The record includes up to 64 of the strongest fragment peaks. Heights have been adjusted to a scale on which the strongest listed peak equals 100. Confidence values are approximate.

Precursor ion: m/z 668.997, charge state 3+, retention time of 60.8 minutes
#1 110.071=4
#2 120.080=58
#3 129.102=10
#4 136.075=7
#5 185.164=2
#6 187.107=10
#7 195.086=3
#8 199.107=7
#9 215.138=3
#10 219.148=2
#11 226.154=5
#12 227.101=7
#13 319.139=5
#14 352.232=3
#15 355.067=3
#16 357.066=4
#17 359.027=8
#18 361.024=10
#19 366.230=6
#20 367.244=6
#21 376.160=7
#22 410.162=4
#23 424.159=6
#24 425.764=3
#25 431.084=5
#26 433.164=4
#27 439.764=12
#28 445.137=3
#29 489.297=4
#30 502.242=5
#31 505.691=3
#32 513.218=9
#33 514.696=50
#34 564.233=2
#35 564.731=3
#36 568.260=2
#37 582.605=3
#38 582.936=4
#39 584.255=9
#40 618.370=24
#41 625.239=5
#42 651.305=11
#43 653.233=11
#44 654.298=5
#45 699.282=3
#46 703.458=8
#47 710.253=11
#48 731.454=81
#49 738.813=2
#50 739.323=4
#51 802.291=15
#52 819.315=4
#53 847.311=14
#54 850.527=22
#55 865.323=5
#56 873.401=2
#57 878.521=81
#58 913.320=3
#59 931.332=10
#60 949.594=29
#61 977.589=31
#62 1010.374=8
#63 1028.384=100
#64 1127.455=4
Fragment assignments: 319.139 (y2+) | 376.160 (y3+) | 513.218 (y4+) | 584.255 (y5+) | 699.282 (y6+) | 802.291 (y7+) | 931.332 (y8+) | 1028.384 (y9+) | 514.696 (y9++) | 1127.455 (y10+) | 564.233 (y10++) | 367.244 (b3+) | 618.370 (b6+) | 731.454 (b7+) | 366.230 (b7++) | 878.521 (b8+) | 439.764 (b8++) | 977.589 (b9+) | 489.297 (b9++) | 913.320 (y8-H2O+) | 1010.374 (y9-H2O+) | 505.691 (y9-H2O++) | 703.458 (a7+) | 850.527 (a8+) | 949.594 (a9+) | 195.086 (internal-HG) | 199.107 (internal-PE-CO) | 227.101 (internal-PE) | 445.137 (internal-PECD) | 653.233 (internal-PECDAH) | 110.071 (immonium H) | 120.080 (immonium F) | 136.075 (immonium Y) | 564.731 (y10++ isotope)
Plausible peptides:
- RPIPPGLFVPECDAHGHY: 99%
Modified residues: none
Elemental formula: C92H133N25O24S
Theoretical neutral mass: 2003.9676 Da
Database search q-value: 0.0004
Protein: Nidogen-1 (NID1, P14543)
Residues: 867-884
Neutral mass: 2003.969 Da

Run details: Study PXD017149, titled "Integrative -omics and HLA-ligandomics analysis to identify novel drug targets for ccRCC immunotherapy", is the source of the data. Organism of origin: Homo sapiens. The sample: material: tumor tissue; clinical group: clear cell renal cell carcinoma; extract: HLA class II peptides (Tü39 and L243 immunoprecipitation). The samples were not digested with a protease. MS2 spectra: HCD, acquired on LTQ Orbitrap.